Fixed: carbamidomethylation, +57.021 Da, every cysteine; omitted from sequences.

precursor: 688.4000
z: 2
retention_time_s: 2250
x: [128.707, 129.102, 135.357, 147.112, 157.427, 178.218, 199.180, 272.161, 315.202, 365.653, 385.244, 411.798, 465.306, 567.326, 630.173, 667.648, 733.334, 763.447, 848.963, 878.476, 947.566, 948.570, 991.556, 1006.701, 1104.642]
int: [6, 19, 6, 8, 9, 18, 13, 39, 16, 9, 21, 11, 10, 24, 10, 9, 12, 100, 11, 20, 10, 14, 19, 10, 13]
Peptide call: TGIIIDPVPTPPR, firm
PTMs: none | Theoretical neutral mass: 1374.7871 Da | Matched intensity: 54% | Protein: SprB (sprB, A1E5U5) | Species: Flavobacterium johnsoniae | Measured neutral mass: 1374.785 Da | Cleavage: one end was not made by the enzyme
What each peak is:
| m/z | ion |
|---|---|
| 763.447 | y7 |
| 272.161 | b3 |
| 567.326 | y5 |
| 385.244 | b4 |
| 878.476 | y8 |
| 991.556 | y9 |
| 1104.642 | b11 |

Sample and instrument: Species sampled: Flavobacterium johnsoniae UW101. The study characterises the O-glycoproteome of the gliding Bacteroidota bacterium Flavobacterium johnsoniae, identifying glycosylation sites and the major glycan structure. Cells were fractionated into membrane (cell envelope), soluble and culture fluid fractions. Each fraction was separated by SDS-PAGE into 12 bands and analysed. Sample details: strain: UW101; extract: SDS-PAGE gel bands, trypsin digest. Enzyme: trypsin. Instrument for these spectra: Orbitrap Fusion Lumos.